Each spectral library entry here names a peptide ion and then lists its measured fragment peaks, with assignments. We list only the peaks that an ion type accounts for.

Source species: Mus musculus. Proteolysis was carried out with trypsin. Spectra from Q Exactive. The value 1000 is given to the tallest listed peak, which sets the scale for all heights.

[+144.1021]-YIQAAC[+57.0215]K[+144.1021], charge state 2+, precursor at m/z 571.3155
(834.463) 570 = y6
(721.379) 406 = y5
(704.352) 473 = y5-NH3
(691.393) 81 = b5
(620.352) 193 = b4
(593.320) 762 = y4
(562.806) 53 = precursor-NH3++
(549.315) 353 = b3
(522.283) 696 = y3
(521.320) 89 = a3
(451.245) 778 = y2
(434.219) 40 = y2-NH3
(433.236) 34 = y2-H2O
(421.256) 267 = b2
(393.261) 66 = a2
(313.187) 53 = int. IQA
(308.172) 803 = b1
(291.215) 798 = y1
(280.177) 208 = a1
(271.140) 44 = int. QAA
(242.149) 55 = int. IQ
(200.103) 39 = int. QA
(145.108) 1000 = tag ion
(136.076) 192 = immonium Y
(133.043) 66 = immonium C(cam)
(101.071) 42 = immonium Q
Confidence: 99%

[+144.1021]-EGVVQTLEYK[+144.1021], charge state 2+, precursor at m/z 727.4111
(1180.671) 111 = y9
(1123.651) 20 = y8
(1024.579) 205 = y7
(1000.543) 107 = b8
(925.512) 173 = y6
(908.486) 206 = y6-NH3
(907.498) 80 = y6-H2O
(871.496) 42 = b7
(853.490) 68 = b7-H2O
(797.453) 295 = y5
(779.443) 33 = y5-H2O
(758.419) 111 = b6
(740.406) 142 = b6-H2O
(730.420) 28 = a6
(718.901) 31 = precursor-NH3++
(718.405) 26 = precursor-H2O++
(696.405) 274 = y4
(657.369) 287 = b5
(639.360) 21 = b5-H2O
(629.373) 44 = a5
(583.321) 309 = y3
(565.310) 181 = y3-H2O
(529.310) 447 = b4
(501.316) 124 = a4
(454.278) 933 = y2
(430.241) 1000 = b3
(402.246) 812 = a3
(344.182) 46 = int. TLE
(331.173) 369 = b2
(329.182) 47 = int. VQT
(311.171) 45 = int. VQT-H2O
(303.179) 20 = a2
(291.215) 690 = y1
(274.151) 266 = b1
(246.157) 215 = a1
(243.134) 45 = int. LE
(230.114) 48 = int. QT
(228.134) 82 = int. VQ
(215.139) 37 = int. TL
(212.103) 42 = int. QT-H2O
(187.144) 32 = int. TL-CO
(145.109) 308 = tag ion
(136.076) 57 = immonium Y
(101.071) 30 = immonium Q
Confidence: 99%

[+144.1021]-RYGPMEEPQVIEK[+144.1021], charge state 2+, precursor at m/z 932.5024
(1573.788) 52 = b12
(1545.778) 93 = y12-H2O
(1331.652) 53 = b10
(1314.628) 42 = b10-NH3
(1303.658) 246 = a10
(1232.586) 129 = b9
(1215.567) 79 = b9-NH3
(1204.589) 161 = a9
(1104.527) 52 = b8
(1007.473) 475 = b7
(990.449) 236 = b7-NH3
(979.477) 422 = a7
(878.428) 312 = b6
(861.403) 140 = b6-NH3
(857.519) 214 = y6
(850.437) 172 = a6
(732.361) 127 = b5-NH3
(632.412) 90 = y4
(618.347) 49 = b4
(616.796) 166 = b9++
(552.765) 209 = b8++
(533.342) 203 = y3
(521.299) 45 = b3
(504.275) 59 = b3-NH3
(504.242) 138 = b7++
(487.187) 45 = int. PMEE
(447.247) 92 = b2-NH3
(439.718) 145 = b6++
(420.257) 404 = y2
(402.246) 268 = y2-H2O
(358.142) 43 = int. PME
(325.186) 153 = int. PQV
(301.212) 44 = b1
(291.214) 1000 = y1
(226.118) 266 = int. PQ
(145.109) 189 = tag ion
(112.086) 25 = immonium R-NH3
(102.055) 22 = immonium E
Confidence: 90%